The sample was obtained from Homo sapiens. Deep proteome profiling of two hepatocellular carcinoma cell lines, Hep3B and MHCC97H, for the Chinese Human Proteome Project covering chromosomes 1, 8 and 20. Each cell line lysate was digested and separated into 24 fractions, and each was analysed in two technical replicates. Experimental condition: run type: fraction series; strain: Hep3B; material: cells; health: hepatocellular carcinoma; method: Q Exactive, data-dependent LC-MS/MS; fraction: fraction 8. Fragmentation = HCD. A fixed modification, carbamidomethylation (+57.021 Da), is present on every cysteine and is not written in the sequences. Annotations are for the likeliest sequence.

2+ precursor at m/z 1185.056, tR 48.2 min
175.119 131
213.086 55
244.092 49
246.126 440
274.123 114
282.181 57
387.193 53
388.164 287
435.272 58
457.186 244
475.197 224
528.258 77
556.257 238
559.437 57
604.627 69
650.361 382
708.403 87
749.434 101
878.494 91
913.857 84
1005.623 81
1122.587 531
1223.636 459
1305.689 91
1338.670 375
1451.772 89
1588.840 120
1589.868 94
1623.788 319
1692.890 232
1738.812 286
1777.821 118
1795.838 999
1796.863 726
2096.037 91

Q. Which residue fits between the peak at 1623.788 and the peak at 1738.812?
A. The gap equals 115.024 and corresponds to asparagine (N) with deamidation, which has a residue mass of 115.027.

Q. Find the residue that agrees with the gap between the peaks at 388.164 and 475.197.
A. The step is 87.033; serine (S) has residue mass 87.032 and matches it.

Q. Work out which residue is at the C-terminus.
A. R (arginine).

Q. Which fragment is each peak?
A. 175.119 [y1], 435.272 [y3], 650.361 [y5], 749.434 [y6], 1122.587 [y9], 1223.636 [y10], 1338.670 [y11], 1451.772 [y12], 1623.788 [y14], 1738.812 [y15], 1795.838 [y16], 274.123 [b2], 388.164 [b3], 475.197 [b4], 1777.821 [y16-H2O], 457.186 [b4-H2O], 556.257 [b5-H2O], 246.126 [a2]

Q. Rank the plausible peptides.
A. CINSVGN[Deamidated]GDIDTPFEVSQFLR 99%

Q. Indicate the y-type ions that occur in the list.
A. y1, y3, y5, y6, y9, y10, y11, y12, y14, y15 and y16.

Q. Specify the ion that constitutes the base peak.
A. m/z 1795.838 = y16; the last 16 residues (GNGDIDTPFEVSQFLR), charge 1+.

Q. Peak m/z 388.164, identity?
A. The ion b3 gives the peak at m/z 388.164; it corresponds to the first 3 residues (CIN), charge 1+.

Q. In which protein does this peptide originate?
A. Translin-associated protein X (TSNAX, Q99598), residues 202 to 222.